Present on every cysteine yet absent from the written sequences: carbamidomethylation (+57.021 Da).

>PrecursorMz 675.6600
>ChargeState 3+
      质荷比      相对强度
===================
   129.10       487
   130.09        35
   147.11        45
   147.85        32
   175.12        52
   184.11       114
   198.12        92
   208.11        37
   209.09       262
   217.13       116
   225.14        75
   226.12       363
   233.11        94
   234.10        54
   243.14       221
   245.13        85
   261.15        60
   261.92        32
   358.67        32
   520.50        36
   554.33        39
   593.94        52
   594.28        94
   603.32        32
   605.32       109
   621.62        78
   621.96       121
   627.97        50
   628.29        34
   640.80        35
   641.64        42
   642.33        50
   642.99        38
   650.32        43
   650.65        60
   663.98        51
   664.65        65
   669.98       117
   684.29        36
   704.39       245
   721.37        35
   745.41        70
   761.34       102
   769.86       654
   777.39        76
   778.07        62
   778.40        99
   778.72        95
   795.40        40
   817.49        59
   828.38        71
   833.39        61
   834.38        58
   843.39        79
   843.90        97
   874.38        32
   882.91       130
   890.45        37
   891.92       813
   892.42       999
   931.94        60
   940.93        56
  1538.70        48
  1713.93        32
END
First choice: NKPFPWSDGNHSLFHNK
Confidence: 90%
Modifications: none; Mass error: -3.5 ppm; Matched intensity: 58%; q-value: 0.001; Precursor neutral mass: 2023.958 Da
Matched peaks:
- 129.10: y1-H2O
- 130.09: y1-NH3
- 225.14: b2-H2O
- 226.12: b2-NH3
- 243.14: b2
- 261.15: y2
- 628.29: y11++
- 640.80: b11++
- 669.98: prec-NH3+++
- 761.34: y13-NH3++
- 769.86: y13++
- 834.38: y14-H2O++
- 843.39: y14++
- 843.90: y14++ 13C
- 882.91: b15++
- 891.92: y15++
- 892.42: y15++ 13C
- 1538.70: y13

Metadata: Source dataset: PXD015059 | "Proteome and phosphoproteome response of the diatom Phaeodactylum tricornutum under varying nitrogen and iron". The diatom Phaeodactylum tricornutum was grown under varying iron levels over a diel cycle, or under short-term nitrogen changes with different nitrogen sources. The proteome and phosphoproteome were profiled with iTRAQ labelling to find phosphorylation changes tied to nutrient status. Experimental condition: organism: Phaeodactylum tricornutum; material: cells. enzyme=trypsin. MS used: LTQ Orbitrap Velos.